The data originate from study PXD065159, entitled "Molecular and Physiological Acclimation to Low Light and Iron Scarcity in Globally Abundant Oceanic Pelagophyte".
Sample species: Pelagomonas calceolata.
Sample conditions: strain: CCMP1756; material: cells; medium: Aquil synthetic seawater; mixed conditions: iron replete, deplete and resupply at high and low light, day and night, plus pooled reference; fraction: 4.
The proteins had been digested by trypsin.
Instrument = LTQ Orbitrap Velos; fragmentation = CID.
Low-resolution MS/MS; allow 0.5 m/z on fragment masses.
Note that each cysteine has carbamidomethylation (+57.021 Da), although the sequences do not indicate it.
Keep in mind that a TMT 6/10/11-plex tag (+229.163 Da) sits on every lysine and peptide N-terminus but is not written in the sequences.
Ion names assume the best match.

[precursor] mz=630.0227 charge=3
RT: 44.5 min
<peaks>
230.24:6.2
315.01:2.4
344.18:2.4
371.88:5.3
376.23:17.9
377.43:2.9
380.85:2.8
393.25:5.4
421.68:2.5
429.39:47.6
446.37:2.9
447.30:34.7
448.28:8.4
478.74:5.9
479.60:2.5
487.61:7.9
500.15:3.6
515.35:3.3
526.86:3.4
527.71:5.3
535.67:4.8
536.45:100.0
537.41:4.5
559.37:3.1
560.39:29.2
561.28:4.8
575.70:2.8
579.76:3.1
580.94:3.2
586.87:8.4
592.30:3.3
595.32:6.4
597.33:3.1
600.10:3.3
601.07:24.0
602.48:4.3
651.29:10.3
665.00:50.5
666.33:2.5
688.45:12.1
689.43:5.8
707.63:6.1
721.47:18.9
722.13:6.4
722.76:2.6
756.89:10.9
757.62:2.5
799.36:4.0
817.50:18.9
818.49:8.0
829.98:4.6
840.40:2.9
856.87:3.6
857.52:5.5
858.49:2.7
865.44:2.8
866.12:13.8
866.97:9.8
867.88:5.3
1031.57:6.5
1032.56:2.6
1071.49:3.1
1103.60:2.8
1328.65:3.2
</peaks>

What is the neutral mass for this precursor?
Applying (m/z − 1.00728) × 3 yields 1887.046 Da.

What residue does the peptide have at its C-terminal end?
K (lysine).

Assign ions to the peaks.
376.23 -> y1 +K, 447.30 -> y2 +A, 560.39 -> y3 +L, 688.45 -> y5 +GA, 817.50 -> y6 +E, 1031.57 -> y8 +VD, 857.52 -> b5, 478.74 -> b6 2+ +V, 1071.49 -> b7 +D, 536.45 -> b7 2+, 601.07 -> b8 2+ +E, 1328.65 -> b10 +GA, 665.00 -> b10 2+, 721.47 -> b11 2+ +L, 756.89 -> b12 2+ +A, 840.40 -> b5-NH3, 429.39 -> b5 2+ or y2-H2O, 377.43 -> y1 M+1, 448.28 -> y2 M+1, 561.28 -> y3 M+1, 689.43 -> y5 M+1, 818.49 -> y6 M+1, 858.49 -> b5 M+1, 1032.56 -> y8 M+1

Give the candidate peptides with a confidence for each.
1. LRENDVDEGALAK [high]

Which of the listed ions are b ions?
b5, b6, b7, b8, b10, b11 and b12.

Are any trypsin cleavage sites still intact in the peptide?
1 missed, following R2.